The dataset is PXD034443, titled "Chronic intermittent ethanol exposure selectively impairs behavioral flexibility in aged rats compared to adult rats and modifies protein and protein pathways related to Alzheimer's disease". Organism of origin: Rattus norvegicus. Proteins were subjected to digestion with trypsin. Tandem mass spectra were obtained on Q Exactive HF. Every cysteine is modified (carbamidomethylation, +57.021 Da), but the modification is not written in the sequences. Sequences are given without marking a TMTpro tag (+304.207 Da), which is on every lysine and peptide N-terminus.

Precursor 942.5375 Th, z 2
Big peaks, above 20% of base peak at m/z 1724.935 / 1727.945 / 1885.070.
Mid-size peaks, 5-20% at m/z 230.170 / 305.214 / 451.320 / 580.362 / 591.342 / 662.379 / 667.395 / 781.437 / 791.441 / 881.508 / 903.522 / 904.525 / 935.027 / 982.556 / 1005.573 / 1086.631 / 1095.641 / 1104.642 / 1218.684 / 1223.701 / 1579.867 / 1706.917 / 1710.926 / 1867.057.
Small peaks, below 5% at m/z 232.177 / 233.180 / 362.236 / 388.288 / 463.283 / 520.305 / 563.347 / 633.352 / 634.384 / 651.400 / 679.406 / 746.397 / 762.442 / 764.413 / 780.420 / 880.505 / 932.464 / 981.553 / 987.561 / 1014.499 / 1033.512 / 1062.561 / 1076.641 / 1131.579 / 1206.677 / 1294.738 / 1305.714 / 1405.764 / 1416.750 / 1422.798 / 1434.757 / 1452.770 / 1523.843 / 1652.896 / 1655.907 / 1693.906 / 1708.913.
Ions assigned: 781.44: y4, 451.32: y1, 662.38: b5, 591.34: b4, 667.40: y3, 580.36: y2, 305.21: cleaved tag, 903.52: b7, 981.55: y6, 520.31: b3, 362.24: b1, 463.28: b2, 563.35: a4, 880.51: y5, 634.38: a5, 764.41: y4-NH3
Candidates: {"GTGAAQLTVNSEK": "confident"}
Elemental formula: C68[13C]14H140N18[15N]4O27
Matched intensity: 22%
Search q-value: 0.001
Observed mass: 1883.060 Da